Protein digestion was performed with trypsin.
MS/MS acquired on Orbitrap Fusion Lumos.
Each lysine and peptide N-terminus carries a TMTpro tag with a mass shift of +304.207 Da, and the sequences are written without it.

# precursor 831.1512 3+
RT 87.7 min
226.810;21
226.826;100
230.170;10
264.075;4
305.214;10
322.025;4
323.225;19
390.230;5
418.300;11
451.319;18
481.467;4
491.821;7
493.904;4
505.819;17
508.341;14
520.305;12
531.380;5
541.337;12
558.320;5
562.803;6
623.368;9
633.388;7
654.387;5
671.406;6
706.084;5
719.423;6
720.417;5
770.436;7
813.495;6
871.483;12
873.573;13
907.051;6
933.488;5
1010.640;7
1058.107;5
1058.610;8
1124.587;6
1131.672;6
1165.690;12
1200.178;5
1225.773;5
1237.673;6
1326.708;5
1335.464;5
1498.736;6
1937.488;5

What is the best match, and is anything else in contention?
LLTLAGHAPESILTFDGK
Assignment confidence: firm
Next best: none

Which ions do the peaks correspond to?
451.319 → y1
508.341 → y2
623.368 → y3
770.436 → y4
871.483 → y5
418.300 → b1
531.380 → b2
873.573 → b6
1010.640 → b7
505.819 → b7++
541.337 → b8++
654.387 → b10++
305.214 → tag ion

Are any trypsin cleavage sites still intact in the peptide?
Count: 0.

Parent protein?
MurD protein (murD, Q6MRM3), residues 11 to 28.